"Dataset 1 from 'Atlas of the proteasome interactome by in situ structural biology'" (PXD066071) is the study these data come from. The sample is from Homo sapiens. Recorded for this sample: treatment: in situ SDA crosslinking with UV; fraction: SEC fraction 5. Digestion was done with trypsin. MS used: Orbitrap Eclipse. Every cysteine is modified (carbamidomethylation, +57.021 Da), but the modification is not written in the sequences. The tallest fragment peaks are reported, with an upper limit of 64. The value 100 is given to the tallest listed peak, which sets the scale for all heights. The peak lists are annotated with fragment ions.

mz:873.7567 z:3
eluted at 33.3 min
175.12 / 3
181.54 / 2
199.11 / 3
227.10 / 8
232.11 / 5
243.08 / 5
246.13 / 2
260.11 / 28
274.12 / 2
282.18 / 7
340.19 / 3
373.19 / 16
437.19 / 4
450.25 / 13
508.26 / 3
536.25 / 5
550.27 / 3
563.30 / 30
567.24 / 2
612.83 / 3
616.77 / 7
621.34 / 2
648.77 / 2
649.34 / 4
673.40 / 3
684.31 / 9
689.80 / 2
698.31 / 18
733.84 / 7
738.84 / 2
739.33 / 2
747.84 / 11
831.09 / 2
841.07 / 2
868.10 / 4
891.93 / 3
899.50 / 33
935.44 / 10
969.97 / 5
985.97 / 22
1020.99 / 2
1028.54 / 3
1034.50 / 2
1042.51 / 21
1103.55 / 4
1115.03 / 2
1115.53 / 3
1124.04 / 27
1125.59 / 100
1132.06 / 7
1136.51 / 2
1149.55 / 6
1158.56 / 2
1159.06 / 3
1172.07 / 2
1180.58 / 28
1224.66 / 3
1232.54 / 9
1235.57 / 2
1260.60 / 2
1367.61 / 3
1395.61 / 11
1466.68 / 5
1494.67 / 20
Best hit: no reliable match
Measured neutral mass: 2618.248 Da